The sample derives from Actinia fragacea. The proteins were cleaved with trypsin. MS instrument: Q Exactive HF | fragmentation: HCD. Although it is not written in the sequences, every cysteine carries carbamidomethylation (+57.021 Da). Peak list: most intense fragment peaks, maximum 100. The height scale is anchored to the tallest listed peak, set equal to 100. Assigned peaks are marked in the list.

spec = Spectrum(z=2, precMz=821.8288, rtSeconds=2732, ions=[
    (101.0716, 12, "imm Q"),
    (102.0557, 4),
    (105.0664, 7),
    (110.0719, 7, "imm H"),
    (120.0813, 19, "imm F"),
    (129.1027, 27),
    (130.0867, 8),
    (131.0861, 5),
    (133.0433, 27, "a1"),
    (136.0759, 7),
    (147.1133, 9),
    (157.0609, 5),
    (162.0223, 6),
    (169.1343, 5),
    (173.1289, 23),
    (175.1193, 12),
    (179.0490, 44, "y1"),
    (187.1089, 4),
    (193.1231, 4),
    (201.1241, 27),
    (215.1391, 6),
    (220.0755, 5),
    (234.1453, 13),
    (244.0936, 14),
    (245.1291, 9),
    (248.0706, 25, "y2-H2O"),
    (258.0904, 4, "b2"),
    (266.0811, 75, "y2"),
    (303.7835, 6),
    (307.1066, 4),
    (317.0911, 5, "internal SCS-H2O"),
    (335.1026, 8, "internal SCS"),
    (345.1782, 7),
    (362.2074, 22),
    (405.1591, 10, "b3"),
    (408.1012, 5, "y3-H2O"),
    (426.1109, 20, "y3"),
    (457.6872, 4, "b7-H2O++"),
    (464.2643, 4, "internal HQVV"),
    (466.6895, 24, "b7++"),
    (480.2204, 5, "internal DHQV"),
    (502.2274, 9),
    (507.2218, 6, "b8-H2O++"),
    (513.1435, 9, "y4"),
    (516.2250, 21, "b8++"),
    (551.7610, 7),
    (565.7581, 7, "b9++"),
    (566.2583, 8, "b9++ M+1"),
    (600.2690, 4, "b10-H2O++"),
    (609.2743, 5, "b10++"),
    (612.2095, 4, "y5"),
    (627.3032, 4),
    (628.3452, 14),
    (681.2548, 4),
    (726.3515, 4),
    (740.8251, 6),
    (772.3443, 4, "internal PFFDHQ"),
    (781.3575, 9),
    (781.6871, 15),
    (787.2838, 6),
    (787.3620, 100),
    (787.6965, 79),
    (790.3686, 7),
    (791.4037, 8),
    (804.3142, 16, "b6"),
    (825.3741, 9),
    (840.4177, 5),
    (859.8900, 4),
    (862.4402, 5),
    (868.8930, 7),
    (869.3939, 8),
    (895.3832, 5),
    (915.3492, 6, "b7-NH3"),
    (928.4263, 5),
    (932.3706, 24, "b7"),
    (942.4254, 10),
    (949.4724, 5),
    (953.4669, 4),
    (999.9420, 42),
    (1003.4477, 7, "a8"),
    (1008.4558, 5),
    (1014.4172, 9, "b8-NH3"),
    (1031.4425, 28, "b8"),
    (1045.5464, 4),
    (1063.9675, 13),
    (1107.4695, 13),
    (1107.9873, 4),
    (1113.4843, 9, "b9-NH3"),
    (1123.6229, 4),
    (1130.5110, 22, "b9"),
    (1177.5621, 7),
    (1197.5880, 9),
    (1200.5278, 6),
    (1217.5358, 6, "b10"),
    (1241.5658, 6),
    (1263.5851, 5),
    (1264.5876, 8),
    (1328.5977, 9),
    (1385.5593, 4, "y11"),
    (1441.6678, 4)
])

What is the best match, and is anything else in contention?
CPFFDHQVVSCSC
Match confidence: confident
Next best: none

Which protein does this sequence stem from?
Macrophage scavenger receptor types I and II-like (LOC116295359, A0A6P8HUD5, Actinia tenebrosa), residues 116 to 128.